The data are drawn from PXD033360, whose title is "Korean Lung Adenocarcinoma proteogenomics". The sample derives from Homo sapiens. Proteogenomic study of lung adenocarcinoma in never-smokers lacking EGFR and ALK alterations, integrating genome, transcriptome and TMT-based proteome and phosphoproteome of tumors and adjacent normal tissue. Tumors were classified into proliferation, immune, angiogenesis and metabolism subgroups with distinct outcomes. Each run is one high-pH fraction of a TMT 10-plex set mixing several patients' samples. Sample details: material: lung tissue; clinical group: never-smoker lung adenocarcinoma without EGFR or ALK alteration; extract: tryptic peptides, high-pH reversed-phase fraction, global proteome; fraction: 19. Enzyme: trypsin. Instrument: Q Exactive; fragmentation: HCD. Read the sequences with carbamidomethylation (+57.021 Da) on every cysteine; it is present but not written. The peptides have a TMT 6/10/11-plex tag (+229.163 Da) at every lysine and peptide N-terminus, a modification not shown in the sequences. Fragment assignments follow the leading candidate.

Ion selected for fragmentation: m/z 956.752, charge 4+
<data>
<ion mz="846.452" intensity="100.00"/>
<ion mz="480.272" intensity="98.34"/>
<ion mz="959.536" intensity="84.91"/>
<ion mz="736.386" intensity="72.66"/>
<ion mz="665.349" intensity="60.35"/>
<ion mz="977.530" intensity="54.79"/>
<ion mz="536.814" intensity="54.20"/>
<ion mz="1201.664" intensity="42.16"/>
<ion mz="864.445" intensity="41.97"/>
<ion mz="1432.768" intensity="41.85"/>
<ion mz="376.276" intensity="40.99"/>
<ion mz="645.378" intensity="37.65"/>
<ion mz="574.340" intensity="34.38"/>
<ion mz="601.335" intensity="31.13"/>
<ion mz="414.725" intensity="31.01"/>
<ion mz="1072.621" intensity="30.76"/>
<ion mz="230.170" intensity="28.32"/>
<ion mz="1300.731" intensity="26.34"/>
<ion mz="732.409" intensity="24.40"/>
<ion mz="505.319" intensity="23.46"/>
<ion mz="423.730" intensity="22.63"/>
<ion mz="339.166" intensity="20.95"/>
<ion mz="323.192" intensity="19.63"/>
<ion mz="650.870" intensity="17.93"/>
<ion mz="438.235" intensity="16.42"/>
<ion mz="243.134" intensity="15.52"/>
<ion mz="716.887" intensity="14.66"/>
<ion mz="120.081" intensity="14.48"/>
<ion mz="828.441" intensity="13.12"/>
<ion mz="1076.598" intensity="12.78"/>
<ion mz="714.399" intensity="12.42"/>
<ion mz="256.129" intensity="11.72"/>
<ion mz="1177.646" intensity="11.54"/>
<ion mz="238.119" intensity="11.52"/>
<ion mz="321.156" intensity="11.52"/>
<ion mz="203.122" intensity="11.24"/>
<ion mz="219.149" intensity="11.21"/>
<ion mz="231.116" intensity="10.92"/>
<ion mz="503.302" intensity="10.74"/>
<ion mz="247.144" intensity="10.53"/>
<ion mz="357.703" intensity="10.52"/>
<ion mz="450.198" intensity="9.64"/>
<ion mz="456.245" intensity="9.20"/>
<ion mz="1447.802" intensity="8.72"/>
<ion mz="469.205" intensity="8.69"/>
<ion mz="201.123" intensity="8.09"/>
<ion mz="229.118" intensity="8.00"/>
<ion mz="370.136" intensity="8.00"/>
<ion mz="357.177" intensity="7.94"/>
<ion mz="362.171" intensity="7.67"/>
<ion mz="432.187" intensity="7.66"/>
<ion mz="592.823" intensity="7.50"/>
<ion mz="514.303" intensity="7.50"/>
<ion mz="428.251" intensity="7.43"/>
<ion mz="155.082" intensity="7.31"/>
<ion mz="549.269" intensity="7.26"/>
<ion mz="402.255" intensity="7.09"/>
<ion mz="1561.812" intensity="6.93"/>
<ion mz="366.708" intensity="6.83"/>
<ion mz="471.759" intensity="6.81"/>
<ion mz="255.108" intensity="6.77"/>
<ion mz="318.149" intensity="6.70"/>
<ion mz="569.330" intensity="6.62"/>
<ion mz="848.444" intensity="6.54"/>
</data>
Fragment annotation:
376.276	y1
505.319	y2
665.349	y3
736.386	y4
864.445	y5
977.530	y6
1076.598	y7
1177.646	y8
1432.768	y11
716.887	y11²⁺
1561.812	y12
402.255	b2
503.302	b3
574.340	b4
645.378	b5
732.409	b6
846.452	b7
959.536	b8
1072.621	b9
1201.664	b10
1300.731	b11
1447.802	b12
714.399	b6-H2O
828.441	b7-H2O
155.082	int. PG
201.123	int. TV
203.122	int. VM-CO
219.149	int. VF-CO
229.118	int. EV
231.116	int. VM
238.119	int. PGT-H2O
243.134	int. IE
247.144	int. VF
256.129	int. PGT
318.149	int. SVM
357.177	int. PGTT
362.171	int. FVD
428.251	int. SNLI
456.245	int. PGTTV
569.330	int. PGTTVL
120.081	immonium F
230.170	tag ion
Ranked matches:
- TATAASNLIEVFVDGQSVMVEPGTTVLQACEK 99%
Mods: only the fixed ones; Molecular formula: C160[13C]8H277N39[15N]2O55S2; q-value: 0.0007; Protein: NADH-ubiquinone oxidoreductase 75 kDa subunit, mitochondrial (NDUFS1, P28331); Location: 24-55; Observed mass: 3822.979 Da; Cleavage: one end was not made by the enzyme